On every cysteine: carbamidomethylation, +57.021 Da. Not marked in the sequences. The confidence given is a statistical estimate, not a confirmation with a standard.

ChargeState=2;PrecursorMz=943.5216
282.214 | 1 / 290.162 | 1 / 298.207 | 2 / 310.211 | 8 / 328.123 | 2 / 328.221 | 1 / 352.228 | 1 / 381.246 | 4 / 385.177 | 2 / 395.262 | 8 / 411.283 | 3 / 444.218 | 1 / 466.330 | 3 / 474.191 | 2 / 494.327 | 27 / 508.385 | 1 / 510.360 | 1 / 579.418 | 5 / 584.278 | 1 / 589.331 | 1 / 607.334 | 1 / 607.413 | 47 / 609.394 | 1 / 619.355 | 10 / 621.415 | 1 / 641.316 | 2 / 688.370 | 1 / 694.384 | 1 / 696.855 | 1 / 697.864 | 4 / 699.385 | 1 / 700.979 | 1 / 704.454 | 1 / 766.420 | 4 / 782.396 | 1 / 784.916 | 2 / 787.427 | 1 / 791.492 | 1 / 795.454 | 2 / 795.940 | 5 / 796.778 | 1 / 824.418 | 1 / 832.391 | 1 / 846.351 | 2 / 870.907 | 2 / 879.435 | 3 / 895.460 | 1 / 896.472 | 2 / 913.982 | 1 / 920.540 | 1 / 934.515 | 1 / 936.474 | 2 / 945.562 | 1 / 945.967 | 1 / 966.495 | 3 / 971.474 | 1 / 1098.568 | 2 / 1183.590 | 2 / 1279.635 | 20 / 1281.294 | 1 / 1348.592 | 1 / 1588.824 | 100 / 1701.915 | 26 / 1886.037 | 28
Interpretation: ALIPVLPSEAEFPYAIR - 99%
Modifications: none
Error: -3.3 ppm
Bond coverage: 10 of 16
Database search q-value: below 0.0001
Stretches of unproven order: A1-L2, P7-S8, P13-R17
Peak assignments: 619.355 (y5), 766.420 (y6), 895.460 (y7), 966.495 (y8), 1279.635 (y11), 696.855 (y12++), 1588.824 (y14), 1701.915 (y15), 298.207 (b3), 395.262 (b4), 494.327 (b5), 607.413 (b6), 791.492 (b8), 920.540 (b9), 579.418 (a6), 934.515 (p-H2O++), 1886.037 (p), 310.211 (int. IPV)

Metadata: The digest was prepared with trypsin.